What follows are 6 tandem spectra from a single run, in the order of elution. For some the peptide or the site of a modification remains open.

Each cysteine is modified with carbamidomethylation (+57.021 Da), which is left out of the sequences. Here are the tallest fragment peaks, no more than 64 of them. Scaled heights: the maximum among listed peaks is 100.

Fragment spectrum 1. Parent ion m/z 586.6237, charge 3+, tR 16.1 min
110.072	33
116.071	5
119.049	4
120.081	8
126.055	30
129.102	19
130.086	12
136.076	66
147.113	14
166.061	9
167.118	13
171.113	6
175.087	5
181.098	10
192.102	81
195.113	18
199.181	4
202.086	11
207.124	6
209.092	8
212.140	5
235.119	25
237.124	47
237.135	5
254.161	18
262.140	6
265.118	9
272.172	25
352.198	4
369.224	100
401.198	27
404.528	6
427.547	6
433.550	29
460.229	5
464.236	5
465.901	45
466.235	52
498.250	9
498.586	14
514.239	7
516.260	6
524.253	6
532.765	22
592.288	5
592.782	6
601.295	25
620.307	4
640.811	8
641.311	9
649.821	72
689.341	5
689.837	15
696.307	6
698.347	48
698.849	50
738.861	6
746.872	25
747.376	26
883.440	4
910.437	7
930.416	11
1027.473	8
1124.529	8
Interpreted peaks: none
Sequence: unassigned

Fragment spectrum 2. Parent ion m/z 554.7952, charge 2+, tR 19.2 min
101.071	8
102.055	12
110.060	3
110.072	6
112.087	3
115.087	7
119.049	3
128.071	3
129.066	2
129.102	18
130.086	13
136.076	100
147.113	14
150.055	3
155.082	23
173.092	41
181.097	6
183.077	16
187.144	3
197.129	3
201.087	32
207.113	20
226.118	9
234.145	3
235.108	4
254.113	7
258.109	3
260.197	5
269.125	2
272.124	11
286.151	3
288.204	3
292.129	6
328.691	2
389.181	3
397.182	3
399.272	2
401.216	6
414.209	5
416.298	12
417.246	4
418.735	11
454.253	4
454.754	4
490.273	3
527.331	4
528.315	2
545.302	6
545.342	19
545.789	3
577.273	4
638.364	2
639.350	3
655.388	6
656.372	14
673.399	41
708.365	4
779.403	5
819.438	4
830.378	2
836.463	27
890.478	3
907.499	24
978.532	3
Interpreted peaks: none
Sequence: unidentified

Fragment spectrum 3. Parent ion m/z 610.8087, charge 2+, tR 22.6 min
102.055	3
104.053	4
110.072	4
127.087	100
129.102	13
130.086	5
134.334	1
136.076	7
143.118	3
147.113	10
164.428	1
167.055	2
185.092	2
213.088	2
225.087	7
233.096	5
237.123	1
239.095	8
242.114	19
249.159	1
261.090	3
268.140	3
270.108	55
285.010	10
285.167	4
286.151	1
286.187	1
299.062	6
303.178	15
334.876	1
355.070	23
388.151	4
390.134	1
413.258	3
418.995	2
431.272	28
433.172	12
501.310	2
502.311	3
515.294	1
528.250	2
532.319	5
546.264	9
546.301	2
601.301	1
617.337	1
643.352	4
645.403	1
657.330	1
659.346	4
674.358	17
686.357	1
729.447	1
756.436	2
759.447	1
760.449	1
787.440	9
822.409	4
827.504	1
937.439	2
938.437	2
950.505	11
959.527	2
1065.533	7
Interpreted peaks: none
Sequence: unknown

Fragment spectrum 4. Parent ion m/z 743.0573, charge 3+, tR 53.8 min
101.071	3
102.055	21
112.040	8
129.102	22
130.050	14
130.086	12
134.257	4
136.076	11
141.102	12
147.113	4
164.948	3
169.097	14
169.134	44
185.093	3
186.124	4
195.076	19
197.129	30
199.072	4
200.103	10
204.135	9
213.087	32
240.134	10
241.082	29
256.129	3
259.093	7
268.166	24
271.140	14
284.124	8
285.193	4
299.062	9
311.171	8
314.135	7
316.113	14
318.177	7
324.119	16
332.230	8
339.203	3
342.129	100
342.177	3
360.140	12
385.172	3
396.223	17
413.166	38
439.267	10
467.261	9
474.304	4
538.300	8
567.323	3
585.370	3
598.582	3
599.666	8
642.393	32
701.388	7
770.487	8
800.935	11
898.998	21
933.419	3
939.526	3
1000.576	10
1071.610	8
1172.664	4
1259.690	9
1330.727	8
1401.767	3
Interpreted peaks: none
Sequence: no peptide assigned

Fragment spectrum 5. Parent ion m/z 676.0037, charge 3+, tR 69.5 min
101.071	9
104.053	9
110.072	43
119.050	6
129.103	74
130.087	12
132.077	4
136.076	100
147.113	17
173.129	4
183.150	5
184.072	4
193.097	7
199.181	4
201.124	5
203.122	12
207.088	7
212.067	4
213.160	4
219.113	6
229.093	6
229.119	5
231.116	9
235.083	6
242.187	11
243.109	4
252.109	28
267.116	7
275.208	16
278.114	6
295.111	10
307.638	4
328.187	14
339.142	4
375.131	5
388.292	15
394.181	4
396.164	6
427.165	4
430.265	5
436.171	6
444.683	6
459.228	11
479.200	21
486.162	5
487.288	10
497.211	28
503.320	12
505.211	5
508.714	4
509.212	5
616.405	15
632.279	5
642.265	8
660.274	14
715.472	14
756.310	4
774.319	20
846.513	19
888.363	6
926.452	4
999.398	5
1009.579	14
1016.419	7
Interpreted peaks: none
Sequence: unknown

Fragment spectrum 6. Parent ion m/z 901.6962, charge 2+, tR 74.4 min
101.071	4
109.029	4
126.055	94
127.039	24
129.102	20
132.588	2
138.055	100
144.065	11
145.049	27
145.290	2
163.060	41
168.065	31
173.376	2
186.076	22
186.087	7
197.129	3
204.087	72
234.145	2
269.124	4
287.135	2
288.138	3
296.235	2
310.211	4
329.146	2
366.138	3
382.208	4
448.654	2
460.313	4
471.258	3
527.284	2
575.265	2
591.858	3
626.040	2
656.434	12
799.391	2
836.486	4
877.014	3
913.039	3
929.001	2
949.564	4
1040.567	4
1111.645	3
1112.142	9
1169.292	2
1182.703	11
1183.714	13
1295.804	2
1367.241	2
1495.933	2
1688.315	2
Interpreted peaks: none
Sequence: unidentified

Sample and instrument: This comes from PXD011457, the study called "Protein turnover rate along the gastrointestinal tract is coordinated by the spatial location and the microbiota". Organism: Mus musculus. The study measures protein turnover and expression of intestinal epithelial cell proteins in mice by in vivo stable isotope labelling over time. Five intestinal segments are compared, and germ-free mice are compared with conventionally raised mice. Recorded for this sample: fraction: SAX fraction pH 11. The protease here was trypsin. Fragmentation used: HCD.